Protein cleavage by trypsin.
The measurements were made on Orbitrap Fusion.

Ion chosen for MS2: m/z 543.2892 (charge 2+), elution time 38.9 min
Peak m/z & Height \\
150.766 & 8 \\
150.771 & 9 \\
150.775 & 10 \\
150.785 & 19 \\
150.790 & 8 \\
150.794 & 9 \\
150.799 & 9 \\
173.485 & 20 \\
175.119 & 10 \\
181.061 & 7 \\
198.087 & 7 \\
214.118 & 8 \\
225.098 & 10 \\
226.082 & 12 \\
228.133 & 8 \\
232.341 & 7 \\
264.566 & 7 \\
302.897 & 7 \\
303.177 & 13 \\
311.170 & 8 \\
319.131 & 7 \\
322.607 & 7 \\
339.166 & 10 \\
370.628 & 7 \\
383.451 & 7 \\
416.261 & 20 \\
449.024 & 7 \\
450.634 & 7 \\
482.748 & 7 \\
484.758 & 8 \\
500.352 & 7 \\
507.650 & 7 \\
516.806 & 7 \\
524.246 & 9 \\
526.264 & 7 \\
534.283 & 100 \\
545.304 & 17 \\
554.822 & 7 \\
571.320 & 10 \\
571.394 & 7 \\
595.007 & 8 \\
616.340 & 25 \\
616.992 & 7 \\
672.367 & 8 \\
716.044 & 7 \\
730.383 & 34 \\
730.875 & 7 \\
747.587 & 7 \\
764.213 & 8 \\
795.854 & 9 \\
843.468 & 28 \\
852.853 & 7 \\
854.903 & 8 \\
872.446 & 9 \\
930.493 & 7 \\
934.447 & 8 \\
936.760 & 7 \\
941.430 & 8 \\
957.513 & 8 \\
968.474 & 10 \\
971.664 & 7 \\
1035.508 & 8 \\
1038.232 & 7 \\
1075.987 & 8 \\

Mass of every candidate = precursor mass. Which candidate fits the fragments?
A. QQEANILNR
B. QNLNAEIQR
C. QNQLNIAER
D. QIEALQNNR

B
The matched b and y ions number 2 for A, 8 for B, 3 for C and 2 for D.

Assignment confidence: 99%
Ions assigned:
- 175.119: y1
- 225.098: b2-H2O
- 226.082: b2-NH3
- 228.133: int(NL)
- 303.177: y2
- 339.166: b3-NH3
- 416.261: y3
- 524.246: b5-NH3
- 534.283: p-H2O 2+
- 545.304: y4
- 616.340: y5
- 730.383: y6
- 843.468: y7
- 957.513: y8